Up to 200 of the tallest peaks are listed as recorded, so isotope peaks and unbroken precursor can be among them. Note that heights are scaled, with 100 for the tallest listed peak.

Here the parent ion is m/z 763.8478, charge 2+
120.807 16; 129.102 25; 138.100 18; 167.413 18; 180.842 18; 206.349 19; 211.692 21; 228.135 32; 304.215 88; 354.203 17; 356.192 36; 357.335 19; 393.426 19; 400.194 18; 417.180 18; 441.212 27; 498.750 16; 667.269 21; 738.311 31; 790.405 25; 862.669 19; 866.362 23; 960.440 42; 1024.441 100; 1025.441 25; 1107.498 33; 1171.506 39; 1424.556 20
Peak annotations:
* 228.135 = b2
* 356.192 = b3
* 667.269 = y5
* 738.311 = y6
* 866.362 = y7
* 960.440 = y9-CH4SO
* 1024.441 = y9
* 1025.441 = y9 iso1
* 1171.506 = y10
Match: LNQFSAQASEEM[+15.9949]R (99%)
Formula: C62H99N19O24S | Mass error: -1.3 ppm | Organism: Synechocystis sp. | Measured neutral mass: 1525.681 Da | Order not fixed by the main ion series: L1-N2, S5-A6, S9-R13

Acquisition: The sample was obtained from Synechocystis sp. PCC 6803 substr. GT-I. Conditions of this sample: strain: PCC 6803 substrain GT-I; material: cells; medium: BG-11; setting: turbidostat photobioreactor, artificial day-night light regime, 7% CO2. Digestion was done with trypsin. Acquisition: HCD on Q Exactive HF.